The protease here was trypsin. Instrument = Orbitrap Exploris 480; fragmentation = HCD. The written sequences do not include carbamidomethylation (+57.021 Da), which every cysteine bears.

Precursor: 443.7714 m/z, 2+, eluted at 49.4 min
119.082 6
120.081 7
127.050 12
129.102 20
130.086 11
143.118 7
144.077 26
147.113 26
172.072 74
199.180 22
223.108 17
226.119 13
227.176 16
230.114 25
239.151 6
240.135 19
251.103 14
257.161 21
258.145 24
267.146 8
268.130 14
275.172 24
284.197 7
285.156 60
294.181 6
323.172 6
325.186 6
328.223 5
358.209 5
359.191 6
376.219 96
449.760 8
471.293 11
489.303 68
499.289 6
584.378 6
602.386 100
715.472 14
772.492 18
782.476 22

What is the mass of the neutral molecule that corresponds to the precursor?
It is 885.528 Da, since (m/z − 1.00728) × 2 gives that value.

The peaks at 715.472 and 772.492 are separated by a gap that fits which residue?
A difference of 57.020 is observed; it matches glycine (G), residue mass 57.021.

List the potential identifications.
NGLLITQK
How sure: 0.99

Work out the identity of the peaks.
129.102 y1-H2O; 130.086 y1-NH3; 144.077 a2; 147.113 y1; 172.072 b2; 199.180 internal LL-CO; 227.176 internal LL; 230.114 internal TQ; 257.161 a3; 258.145 y2-NH3; 267.146 b3-H2O; 268.130 b3-NH3; 275.172 y2; 284.197 internal GLL; 285.156 b3; 328.223 internal LIT; 358.209 y3-H2O; 359.191 y3-NH3; 376.219 y3; 471.293 y4-H2O; 489.303 y4; 584.378 y5-H2O; 602.386 y5; 715.472 y6; 772.492 y7

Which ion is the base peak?
That peak, m/z 602.386, is y5: the last 5 residues (LITQK), charge 1+.

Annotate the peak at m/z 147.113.
The identity of the m/z 147.113 peak is y1: the last residue (K), charge 1+.